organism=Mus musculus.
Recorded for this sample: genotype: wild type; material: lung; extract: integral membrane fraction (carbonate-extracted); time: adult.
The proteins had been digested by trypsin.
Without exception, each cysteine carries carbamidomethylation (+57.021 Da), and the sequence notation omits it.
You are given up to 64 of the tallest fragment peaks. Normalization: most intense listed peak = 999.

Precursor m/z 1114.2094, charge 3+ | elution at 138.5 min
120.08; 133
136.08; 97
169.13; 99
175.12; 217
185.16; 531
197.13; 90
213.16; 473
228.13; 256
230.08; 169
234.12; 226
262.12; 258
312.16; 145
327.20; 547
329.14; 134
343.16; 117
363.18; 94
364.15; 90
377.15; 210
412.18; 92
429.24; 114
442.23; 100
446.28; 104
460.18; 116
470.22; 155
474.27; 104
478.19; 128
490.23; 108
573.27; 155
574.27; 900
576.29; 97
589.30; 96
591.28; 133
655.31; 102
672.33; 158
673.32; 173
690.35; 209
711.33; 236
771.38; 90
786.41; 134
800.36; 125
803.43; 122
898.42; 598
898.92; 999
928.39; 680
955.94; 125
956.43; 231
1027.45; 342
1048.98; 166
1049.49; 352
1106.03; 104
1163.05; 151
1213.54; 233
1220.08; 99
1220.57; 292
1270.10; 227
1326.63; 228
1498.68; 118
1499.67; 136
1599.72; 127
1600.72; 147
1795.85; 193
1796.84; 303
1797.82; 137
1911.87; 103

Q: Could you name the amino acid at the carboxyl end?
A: That is arginine (R).

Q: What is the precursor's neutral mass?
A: Applying (m/z − 1.00728) × 3 yields 3339.606 Da.

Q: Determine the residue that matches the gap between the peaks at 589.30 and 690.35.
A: The spacing of 101.05 matches threonine (T), whose residue mass is 101.05.

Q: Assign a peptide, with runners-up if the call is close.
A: VLNFDTLVDNISVDPVTGDLWVGCHPNGMR
Confidence: 99%

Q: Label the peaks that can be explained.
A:
immonium F 120.08
PV-28 internal 169.13
y1 175.12
a2 185.16
PV internal 197.13
b2 213.16
LN internal 228.13
DN internal 230.08
NF-28 internal 234.12
NF internal 262.12
VDP internal 312.16
b3 327.20
VDN internal 329.14
DNI internal 343.16
y3 363.18
FDT internal 364.15
NFD internal 377.15
DTLV internal 429.24
LVDN internal 442.23
a4 446.28
PVTGD internal 470.22
b4 474.27
NFDT internal 478.19
LNFD internal 490.23
y5 574.27
b5 589.30
b6-18 672.33
b6-17 673.32
b6 690.35
y6 711.33
y14^2+ 800.36
b7 803.43
y16^2+ 898.42
y16^2+ isotope 898.92
y8 928.39
y17^2+ 955.94
y17^2+ isotope 956.43
y9 1027.45
y19^2+ 1048.98
y19^2+ isotope 1049.49
y10 1213.54
y22^2+ 1220.08
y11 1326.63
y13 1498.68
y14 1599.72
y14 isotope 1600.72
y16 1795.85

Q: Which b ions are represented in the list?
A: b2, b3, b4, b5, b6 and b7.